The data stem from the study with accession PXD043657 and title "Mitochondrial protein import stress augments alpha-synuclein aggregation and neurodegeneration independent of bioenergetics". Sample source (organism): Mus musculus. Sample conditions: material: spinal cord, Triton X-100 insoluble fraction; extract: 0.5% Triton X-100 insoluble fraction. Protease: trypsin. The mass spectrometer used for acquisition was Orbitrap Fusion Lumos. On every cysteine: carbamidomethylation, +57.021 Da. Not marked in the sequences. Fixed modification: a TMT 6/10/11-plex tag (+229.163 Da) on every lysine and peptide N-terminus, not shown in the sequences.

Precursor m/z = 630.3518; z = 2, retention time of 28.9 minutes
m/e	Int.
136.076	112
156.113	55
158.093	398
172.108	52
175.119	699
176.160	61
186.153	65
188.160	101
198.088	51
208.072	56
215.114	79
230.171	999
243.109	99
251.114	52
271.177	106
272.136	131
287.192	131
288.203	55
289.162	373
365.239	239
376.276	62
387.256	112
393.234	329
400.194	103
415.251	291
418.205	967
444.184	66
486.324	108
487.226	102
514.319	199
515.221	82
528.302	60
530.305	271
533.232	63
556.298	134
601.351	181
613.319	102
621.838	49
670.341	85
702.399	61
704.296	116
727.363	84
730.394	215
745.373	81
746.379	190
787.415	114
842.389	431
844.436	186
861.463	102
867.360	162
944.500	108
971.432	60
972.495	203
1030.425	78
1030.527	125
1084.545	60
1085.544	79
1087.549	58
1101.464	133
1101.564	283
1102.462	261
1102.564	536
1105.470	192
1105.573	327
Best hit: GQVSEGGQLR (confident, 99%)
Calculated mass: 1258.6833 Da
Error: +4.6 ppm
Explained intensity: 41%
Protein's organism: Mus musculus
Neutral mass: 1258.689 Da
Stretches of unproven order: none
Peak labels:
* 175.119 = y1
* 288.203 = y2
* 530.305 = y5
* 746.379 = y7
* 287.192 = b1
* 415.251 = b2
* 514.319 = b3
* 601.351 = b4
* 730.394 = b5
* 787.415 = b6
* 844.436 = b7
* 972.495 = b8
* 158.093 = y1-NH3
* 271.177 = y2-NH3
* 387.256 = a2
* 486.324 = a3
* 702.399 = a5
* 944.500 = a8
* 621.838 = parent-NH3^2
* 243.109 = internal GGQ
* 230.171 = whole tag